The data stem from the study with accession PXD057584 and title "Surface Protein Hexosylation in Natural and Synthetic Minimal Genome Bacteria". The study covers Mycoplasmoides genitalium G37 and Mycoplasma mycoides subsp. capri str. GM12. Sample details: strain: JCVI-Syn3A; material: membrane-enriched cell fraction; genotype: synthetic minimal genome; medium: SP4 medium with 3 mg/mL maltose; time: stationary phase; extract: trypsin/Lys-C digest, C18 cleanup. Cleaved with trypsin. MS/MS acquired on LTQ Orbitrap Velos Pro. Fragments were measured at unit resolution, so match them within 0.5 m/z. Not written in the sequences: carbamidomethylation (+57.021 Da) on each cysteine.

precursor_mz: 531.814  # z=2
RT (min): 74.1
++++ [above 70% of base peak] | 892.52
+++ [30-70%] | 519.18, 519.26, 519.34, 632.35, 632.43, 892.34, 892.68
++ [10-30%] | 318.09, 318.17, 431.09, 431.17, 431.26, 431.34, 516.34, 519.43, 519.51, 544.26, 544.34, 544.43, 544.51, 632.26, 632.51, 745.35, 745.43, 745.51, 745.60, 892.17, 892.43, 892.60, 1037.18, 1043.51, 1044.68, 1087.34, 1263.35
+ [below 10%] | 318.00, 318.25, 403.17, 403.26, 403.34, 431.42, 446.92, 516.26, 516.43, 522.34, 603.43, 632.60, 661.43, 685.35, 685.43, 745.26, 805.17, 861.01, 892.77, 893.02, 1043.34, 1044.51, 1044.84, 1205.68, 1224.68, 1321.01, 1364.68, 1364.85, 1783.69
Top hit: GIFILPSTSK - fairly confident
PTMs: none | Calculated mass: 1061.6121 Da | Intensity explained: 29% | Neutral mass: 1061.613 Da | Order not shown by the fragments: G1-I2, P6-K10
Fragment assignments:
y5 519.26
y6 632.35
y7 745.51
y8 892.52
y8²⁺ 446.92
b3 318.17
b4 431.26
b5 544.34
a4 403.17
a5 516.34